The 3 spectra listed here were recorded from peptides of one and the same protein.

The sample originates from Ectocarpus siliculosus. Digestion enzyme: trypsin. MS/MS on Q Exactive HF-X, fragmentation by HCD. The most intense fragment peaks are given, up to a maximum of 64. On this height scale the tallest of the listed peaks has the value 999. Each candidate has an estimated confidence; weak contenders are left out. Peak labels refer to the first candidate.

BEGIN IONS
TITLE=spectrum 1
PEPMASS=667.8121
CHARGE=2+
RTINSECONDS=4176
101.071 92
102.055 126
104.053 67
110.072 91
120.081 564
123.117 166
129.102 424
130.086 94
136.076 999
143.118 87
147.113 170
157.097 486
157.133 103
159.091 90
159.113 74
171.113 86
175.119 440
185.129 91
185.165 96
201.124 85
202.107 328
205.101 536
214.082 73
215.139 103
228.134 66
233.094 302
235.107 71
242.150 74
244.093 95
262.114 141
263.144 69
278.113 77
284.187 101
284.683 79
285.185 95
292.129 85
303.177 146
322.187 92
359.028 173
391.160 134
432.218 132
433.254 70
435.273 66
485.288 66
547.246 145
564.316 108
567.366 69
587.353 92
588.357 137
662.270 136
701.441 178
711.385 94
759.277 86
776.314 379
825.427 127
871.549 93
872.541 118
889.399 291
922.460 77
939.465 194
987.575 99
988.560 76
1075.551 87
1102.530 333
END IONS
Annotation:
- 175.12: y(1) +R
- 322.19: y(2) +F
- 435.27: y(3) +I
- 564.32: y(4) +E
- 711.39: y(5) +F
- 825.43: y(6) +N
- 939.47: y(7) +N
- 1102.53: y(8) +Y
- 233.09: b(2) +TM
- 205.10: a(2)
- 102.06: imm. E
- 104.05: imm. M
- 120.08: imm. F
- 136.08: imm. Y
Match: TMYNNFEIFR, 99%
Probable second peptide in the scan: FNEISTAYSVLNDDEQR, 3+, precursor 667.65. Ions: y(2) 303.18, b(3) 391.16, y(3) 432.22, y(4) 547.25, y(6) 776.31, y(7) 889.40

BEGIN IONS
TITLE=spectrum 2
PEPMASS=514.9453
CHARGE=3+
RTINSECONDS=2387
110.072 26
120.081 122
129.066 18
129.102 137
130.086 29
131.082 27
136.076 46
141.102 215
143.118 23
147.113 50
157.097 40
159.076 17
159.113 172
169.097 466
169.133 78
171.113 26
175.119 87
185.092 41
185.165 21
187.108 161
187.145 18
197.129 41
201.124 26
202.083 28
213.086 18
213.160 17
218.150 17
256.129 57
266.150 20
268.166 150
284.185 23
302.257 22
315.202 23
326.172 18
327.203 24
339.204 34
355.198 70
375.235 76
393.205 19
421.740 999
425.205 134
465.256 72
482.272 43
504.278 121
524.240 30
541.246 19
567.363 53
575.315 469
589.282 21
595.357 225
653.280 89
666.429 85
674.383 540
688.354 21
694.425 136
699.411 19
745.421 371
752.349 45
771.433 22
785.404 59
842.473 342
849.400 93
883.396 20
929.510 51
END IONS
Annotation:
- 147.11: y(1) +K
- 524.24: y(4) +TM(+15.99)E
- 653.28: y(5) +E
- 752.35: y(6) +V
- 849.40: y(7) +P
- 425.21: y(7)²⁺
- 482.27: b(4)
- 595.36: b(5) +L
- 694.43: b(6) +V
- 129.10: y(1)-H2O
- 130.09: y(1)-NH3
- 589.28: y(5)-CH4SO
- 688.35: y(6)-CH4SO
- 785.40: y(7)-CH4SO
- 393.21: y(7)-CH4SO²⁺
- 120.08: b(2)-NH3²⁺
- 339.20: b(6)-NH3²⁺
- 567.36: a(5)
- 666.43: a(6)
Match: VREPLVPVETM(+15.99)EK, 99%
Probable second peptide in the scan: VSPAVAESLR, 2+, precursor 514.79. Ions: y(1) 175.12, b(2) 187.11, b(4) 355.20, y(3) 375.24, y(4) 504.28, y(5) 575.32, y(6) 674.38, y(7) 745.42, y(8) 842.47, y(9) 929.51

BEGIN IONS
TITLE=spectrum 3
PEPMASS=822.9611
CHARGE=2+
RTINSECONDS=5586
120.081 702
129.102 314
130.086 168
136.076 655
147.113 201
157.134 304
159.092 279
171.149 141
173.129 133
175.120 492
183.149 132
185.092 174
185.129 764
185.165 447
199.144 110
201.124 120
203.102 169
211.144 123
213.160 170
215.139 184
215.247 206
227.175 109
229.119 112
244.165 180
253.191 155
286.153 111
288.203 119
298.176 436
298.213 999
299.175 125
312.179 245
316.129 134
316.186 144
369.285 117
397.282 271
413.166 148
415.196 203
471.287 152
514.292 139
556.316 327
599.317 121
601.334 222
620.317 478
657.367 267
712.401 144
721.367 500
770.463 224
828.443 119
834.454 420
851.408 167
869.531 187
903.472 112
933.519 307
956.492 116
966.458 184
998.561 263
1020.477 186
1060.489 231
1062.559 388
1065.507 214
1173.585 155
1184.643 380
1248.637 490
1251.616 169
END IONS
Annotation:
- 175.12: y(1) +R
- 288.20: y(2) +L
- 620.32: y(5) +GQM(+15.99)
- 721.37: y(6) +T
- 834.45: y(7) +L
- 933.52: y(8) +V
- 1062.56: y(9) +E
- 1248.64: y(10) +W
- 185.13: b(2) +AI
- 298.21: b(3) +I
- 397.28: b(4) +V
- 712.40: b(6) +WE
- 556.32: y(5)-CH4SO
- 657.37: y(6)-CH4SO
- 998.56: y(9)-CH4SO
- 1184.64: y(10)-CH4SO
- 157.13: a(2)
- 369.29: a(4)
- 415.20: int(VWE)
- 159.09: imm. W
Match: AIIVWEVLTGQM(+15.99)LR, 99%

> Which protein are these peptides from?
Eukaryotic translation initiation factor 3 subunit B (EIF3b, D7FKV7).

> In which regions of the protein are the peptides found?
AIIVWEVLTGQMLR (279-292), TMYNNFEIFR (419-428), VREPLVPVETMEK (429-441).

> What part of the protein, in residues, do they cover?
Of 701 residues, they cover 37 (5%).